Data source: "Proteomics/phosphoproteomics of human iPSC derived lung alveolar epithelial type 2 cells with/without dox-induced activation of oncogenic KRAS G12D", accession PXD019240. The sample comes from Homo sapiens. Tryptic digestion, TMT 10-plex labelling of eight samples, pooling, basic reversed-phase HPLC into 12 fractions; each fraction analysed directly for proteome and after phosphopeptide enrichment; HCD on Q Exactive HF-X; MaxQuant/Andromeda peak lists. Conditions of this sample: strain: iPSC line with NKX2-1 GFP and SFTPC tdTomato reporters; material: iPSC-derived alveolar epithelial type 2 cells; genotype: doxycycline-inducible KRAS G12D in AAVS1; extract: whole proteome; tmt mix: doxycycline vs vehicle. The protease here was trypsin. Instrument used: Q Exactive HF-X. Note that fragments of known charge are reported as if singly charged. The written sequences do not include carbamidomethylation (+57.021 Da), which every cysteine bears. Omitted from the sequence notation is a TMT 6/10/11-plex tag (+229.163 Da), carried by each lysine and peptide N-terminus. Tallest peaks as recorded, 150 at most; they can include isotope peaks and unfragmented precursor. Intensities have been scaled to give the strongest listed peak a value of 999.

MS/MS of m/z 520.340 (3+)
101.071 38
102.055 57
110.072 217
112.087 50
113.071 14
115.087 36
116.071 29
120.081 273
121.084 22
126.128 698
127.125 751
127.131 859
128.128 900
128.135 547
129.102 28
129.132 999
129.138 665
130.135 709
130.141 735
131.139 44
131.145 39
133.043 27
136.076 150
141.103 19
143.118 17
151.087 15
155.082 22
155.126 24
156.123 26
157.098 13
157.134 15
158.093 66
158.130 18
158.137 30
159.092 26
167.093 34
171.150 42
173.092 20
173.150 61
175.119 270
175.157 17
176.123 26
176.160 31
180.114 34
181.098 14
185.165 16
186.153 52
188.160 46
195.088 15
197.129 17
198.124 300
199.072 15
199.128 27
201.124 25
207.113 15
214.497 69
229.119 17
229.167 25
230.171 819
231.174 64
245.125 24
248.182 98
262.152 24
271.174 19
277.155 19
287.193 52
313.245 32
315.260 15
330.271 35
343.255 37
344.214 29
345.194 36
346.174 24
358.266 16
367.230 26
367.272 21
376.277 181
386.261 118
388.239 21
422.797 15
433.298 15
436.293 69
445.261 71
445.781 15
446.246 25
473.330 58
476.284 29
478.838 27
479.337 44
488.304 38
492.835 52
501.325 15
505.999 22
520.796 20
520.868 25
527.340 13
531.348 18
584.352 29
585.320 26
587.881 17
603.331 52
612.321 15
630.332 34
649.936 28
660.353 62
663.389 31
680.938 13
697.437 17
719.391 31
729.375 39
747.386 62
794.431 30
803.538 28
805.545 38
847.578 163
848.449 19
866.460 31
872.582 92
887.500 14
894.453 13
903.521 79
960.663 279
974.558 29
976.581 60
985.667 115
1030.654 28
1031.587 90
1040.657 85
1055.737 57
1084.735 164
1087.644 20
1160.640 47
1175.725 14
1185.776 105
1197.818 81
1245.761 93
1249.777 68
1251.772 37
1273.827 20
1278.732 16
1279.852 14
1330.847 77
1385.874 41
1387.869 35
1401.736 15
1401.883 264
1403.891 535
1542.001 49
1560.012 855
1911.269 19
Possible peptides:
* GVQKLVLTSR (90%)
PTMs: only the fixed ones
Formula: C64[13C]8H129N17[15N]2O18
Matched intensity: 55%
Cleavages seen: 7 of 9
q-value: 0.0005
From protein: Fatty acid synthase (FASN, P49327)
Species: Homo sapiens
Residues the ladder does not order: Q3-K4, L7-T8
Peaks accounted for:
129.132  tag reporter
128.128  tag reporter
127.131  tag reporter
230.171  intact tag
127.125  tag reporter
130.141  tag reporter
130.135  tag reporter
126.128  tag reporter
129.138  tag reporter
128.135  tag reporter
175.119  y(1)
386.261  b(2)
436.293  b(4)^2
158.093  y(1)-17
231.174  intact tag 13C
492.835  b(5)^2
287.193  b(1)
112.087  imm R-17
131.139  tag reporter
131.145  tag reporter
101.071  imm Q
476.284  y(4)
176.123  y(1) 13C
346.174  y(3)-17
245.125  y(2)-17
262.152  y(2)
358.266  a(2)
1279.852  b(8)-18